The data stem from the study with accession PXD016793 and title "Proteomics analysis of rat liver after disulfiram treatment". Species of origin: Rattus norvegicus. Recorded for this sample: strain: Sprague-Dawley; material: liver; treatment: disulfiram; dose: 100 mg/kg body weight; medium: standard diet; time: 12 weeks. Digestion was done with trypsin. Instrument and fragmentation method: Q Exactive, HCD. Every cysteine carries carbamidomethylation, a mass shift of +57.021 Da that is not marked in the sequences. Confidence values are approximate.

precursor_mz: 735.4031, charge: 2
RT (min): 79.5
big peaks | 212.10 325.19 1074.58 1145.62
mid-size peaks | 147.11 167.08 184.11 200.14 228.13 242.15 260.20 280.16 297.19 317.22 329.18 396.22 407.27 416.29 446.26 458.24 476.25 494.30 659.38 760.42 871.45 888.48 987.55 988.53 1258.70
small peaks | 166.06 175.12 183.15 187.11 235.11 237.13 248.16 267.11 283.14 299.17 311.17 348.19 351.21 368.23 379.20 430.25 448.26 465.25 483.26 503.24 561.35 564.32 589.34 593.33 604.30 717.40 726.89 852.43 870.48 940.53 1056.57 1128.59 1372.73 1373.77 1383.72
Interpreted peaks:
m/z 212.10: b2
m/z 1074.58: y10
m/z 1145.62: y11
m/z 325.19: b3
m/z 888.48: y8
m/z 1258.70: y12
m/z 987.55: y9
m/z 396.22: b4
m/z 147.11: y1
m/z 184.11: a2
m/z 317.22: y3
m/z 760.42: y7
m/z 329.18: internal VQT
m/z 871.45: y8-NH3
m/z 416.29: y4
m/z 200.14: internal NI-CO
m/z 260.20: y2
m/z 297.19: a3
m/z 228.13: internal NI
m/z 311.17: internal VQT-H2O
m/z 1372.73: y13
m/z 368.23: a4
m/z 483.26: b5
m/z 564.32: b6-H2O
m/z 1128.59: y11-NH3
m/z 379.20: b4-NH3
m/z 1056.57: y10-H2O
m/z 726.89: prec-NH3++
m/z 187.11: internal SV
Matches:
1) PNIASVQTNEVGLK (0.99)
PTMs: none
Calculated mass: 1468.7886 Da
Cleavages seen: 11 of 13
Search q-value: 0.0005
Species: Rattus norvegicus
Measured neutral mass: 1468.792 Da
Termini: one end was not made by the enzyme
Order not fixed by the main ion series: T8-E10